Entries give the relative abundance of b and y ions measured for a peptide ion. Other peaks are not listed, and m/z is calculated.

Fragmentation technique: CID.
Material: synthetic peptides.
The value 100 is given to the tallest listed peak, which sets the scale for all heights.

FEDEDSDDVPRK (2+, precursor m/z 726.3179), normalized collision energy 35
277.118	9	b(2)
303.214	1	y(2)
365.198	1	y(6)^2
392.145	8	b(3)
400.267	44	y(3)
408.714	2	y(7)^2
466.228	2	y(8)^2
499.335	100	y(4)
521.188	9	b(4)
530.749	11	y(9)^2
588.262	45	y(10)^2
614.362	26	y(5)
636.215	16	b(5)
652.784	7	y(11)^2
653.265	7	b(11)^2
729.389	1	y(6)
816.421	34	y(7)
838.274	14	b(7)
931.448	21	y(8)
953.301	58	b(8)
1052.369	16	b(9)
1060.491	11	y(9)
1149.422	1	b(10)
1175.517	22	y(10)
1304.560	1	y(11)
1305.523	5	b(11)

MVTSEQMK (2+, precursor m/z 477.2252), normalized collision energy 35
147.113	1	y(1)
231.116	25	b(2)
278.153	2	y(2)
332.164	4	b(3)
362.171	1	y(6)^2
406.212	1	y(3)
411.705	1	y(7)^2
419.196	2	b(4)
535.254	2	y(4)
548.238	1	b(5)
622.286	8	y(5)
676.297	1	b(6)
723.334	100	y(6)
807.338	3	b(7)
822.403	7	y(7)

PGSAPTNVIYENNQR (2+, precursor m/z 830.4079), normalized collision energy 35
242.114	2	b(3)
303.178	3	y(2)
313.151	14	b(4)
410.203	3	b(5)
417.220	6	y(3)
511.251	4	b(6)
518.265	2	y(8)^2
531.263	24	y(4)
575.286	1	y(9)^2
625.294	6	b(7)
660.306	28	y(5)
674.336	28	y(11)^2
709.855	8	y(12)^2
724.362	30	b(8)
753.371	5	y(13)^2
781.882	4	y(14)^2
823.369	65	y(6)
837.446	2	b(9)
936.453	100	y(7)
1000.510	7	b(10)
1035.522	24	y(8)
1129.552	9	b(11)
1149.565	15	y(9)
1243.595	4	b(12)
1250.612	11	y(10)
1347.665	100	y(11)
1357.638	1	b(13)
1418.702	5	y(12)
1485.697	3	b(14)
1505.734	2	y(13)
1562.756	2	y(14)

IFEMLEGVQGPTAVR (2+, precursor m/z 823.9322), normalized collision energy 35
261.160	1	b(2)
274.187	4	y(2)
345.224	3	y(3)
390.202	2	b(3)
414.240	1	y(8)^2
442.751	2	y(9)^2
446.272	1	y(4)
507.272	1	y(10)^2
521.243	7	b(4)
543.325	29	y(5)
600.346	100	y(6)
629.335	1	y(12)^2
634.327	12	b(5)
693.856	10	y(13)^2
728.405	74	y(7)
763.370	33	b(6)
767.390	7	y(14)^2
827.473	1	y(8)
884.495	51	y(9)
919.459	70	b(8)
1013.537	31	y(10)
1047.518	66	b(9)
1104.539	21	b(10)
1126.621	13	y(11)
1201.592	2	b(11)
1257.662	6	y(12)
1302.640	5	b(12)
1373.677	9	b(13)
1386.705	3	y(13)
1472.745	15	b(14)